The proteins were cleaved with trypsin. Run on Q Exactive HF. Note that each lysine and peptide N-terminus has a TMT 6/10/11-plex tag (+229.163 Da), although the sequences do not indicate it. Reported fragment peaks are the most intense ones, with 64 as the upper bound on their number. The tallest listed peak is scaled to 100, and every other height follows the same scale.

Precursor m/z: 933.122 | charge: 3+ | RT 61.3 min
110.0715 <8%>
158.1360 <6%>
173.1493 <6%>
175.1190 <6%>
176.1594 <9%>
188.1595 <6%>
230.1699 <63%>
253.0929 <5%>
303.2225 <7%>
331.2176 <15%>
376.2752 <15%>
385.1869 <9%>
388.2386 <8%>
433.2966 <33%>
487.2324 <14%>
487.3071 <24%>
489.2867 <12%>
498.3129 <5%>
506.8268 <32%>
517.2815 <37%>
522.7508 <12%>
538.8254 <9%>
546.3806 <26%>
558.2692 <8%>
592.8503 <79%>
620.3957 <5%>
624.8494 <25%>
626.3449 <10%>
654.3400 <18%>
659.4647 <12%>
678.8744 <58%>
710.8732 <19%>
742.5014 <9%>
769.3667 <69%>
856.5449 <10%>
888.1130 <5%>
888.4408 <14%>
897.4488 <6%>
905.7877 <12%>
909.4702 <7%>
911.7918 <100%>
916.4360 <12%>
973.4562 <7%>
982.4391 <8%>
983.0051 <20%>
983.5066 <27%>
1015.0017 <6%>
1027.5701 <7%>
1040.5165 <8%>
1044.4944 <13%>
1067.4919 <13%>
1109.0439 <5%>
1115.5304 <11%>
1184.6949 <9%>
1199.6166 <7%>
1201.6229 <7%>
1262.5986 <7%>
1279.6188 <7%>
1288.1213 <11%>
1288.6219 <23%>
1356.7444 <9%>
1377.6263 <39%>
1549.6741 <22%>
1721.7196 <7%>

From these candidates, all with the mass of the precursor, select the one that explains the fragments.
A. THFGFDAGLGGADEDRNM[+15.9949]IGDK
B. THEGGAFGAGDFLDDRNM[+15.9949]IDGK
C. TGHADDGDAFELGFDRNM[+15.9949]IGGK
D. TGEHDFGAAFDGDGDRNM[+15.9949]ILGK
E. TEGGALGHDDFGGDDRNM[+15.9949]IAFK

D - TGEHDFGAAFDGDGDRNM[+15.9949]ILGK.

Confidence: confident, 99%
Assignments:
ion	m/z
imm. H	110.0715
cleaved tag	230.1699
int(HD)	253.0929
a(1)	303.2225
b(1)	331.2176
y(1)	376.2752
b(5)++	385.1869
b(2)	388.2386
y(2)	433.2966
b(7)++	487.2324
a(3)	489.2867
y(7)-CH4SO++	506.8268
b(3)	517.2815
b(8)++	522.7508
y(7)++	538.8254
y(3)	546.3806
b(9)++	558.2692
y(9)-CH4SO++	592.8503
y(9)++	624.8494
a(4)	626.3449
b(4)	654.3400
y(4)	659.4647
y(11)-CH4SO++	678.8744
y(11)++	710.8732
y(5)-CH4SO	742.5014
b(5)	769.3667
y(6)-CH4SO	856.5449
a(6)	888.4408
precursor-CH4SO+++	911.7918
b(6)	916.4360
b(7)	973.4562
y(17)-CH4SO++	983.0051
y(17)-CH4SO++ isotope	983.5066
y(17)++	1015.0017
b(8)	1044.4944
b(9)	1115.5304
y(9)-CH4SO	1184.6949
b(10)	1262.5986
y(11)-CH4SO	1356.7444
b(11)	1377.6263
b(13)	1549.6741
b(15)	1721.7196